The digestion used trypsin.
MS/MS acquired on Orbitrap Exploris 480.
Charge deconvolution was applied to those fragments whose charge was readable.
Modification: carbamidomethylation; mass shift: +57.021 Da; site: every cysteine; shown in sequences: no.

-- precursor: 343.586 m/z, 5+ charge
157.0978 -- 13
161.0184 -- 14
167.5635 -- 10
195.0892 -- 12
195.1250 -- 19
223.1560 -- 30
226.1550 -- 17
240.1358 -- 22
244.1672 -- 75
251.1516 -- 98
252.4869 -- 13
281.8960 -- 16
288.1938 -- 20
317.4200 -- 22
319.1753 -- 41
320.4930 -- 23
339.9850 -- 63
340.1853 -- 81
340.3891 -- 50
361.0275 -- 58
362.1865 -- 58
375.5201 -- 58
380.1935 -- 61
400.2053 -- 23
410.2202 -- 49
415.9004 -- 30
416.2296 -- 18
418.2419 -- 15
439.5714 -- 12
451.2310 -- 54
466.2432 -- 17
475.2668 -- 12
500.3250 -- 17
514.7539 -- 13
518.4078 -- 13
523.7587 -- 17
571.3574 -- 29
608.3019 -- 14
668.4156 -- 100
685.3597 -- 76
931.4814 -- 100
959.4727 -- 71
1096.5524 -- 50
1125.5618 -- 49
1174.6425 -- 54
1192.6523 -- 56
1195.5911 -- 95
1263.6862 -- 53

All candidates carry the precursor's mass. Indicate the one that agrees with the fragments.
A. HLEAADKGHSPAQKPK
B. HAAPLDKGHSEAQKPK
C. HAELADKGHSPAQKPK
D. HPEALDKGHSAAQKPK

Selected: A, HLEAADKGHSPAQKPK. Matched b and y fragment ions: 14 for A, 3 for B, 12 for C and 3 for D.

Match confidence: 99%
Matched peaks: 195.0892 = internal GH, 223.1560 = a2, 226.1550 = y2-H2O, 244.1672 = y2, 251.1516 = b2, 252.4869 = y7^3+, 320.4930 = b9^3+, 339.9850 = parent-H2O^5+, 340.1853 = parent-NH3^5+, 340.3891 = parent-NH3^5+ isotope, 362.1865 = b3-H2O, 380.1935 = b3, 410.2202 = internal KGHS, 451.2310 = b4, 475.2668 = y9^2+, 500.3250 = y4, 514.7539 = b10-H2O^2+, 523.7587 = b10^2+, 571.3574 = y5, 668.4156 = y6, 931.4814 = a9, 959.4727 = b9, 1125.5618 = b11-H2O, 1174.6425 = y11-H2O, 1192.6523 = y11, 1263.6862 = y12